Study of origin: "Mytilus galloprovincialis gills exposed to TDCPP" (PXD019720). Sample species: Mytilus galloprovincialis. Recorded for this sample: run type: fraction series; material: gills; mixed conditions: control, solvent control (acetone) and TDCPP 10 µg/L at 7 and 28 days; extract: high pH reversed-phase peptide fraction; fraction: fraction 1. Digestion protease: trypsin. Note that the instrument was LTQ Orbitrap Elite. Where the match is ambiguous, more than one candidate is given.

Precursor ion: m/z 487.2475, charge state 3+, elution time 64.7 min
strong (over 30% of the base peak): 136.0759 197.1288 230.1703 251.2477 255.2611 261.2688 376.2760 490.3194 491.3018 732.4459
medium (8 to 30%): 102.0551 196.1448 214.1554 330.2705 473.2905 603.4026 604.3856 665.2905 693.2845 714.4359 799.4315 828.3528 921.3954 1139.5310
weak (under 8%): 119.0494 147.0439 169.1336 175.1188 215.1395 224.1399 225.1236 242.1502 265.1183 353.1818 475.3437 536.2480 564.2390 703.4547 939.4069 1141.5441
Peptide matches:
1. YEDREYLDK[TMT6plex] (0.99)
PTMs: a TMT 6/10/11-plex tag on K9
Calculated mass: 1458.7194 Da
Cleavages seen: 5 of 8
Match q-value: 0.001
Protein match: Uncharacterized protein (MGAL_10B057091, A0A8B6FCV1)
Residues: 245-253
Protein's organism: Mytilus galloprovincialis
Neutral mass: 1458.721 Da
Identified fragments: Imm-Y 136.0759; y1 376.2760; tag ion 230.1703; y2 491.3018; a5 665.2905; Imm-E 102.0551; b5 693.2845; y3 604.3856; y2-H2O 473.2905; a2 265.1183; b4 564.2390; a4 536.2480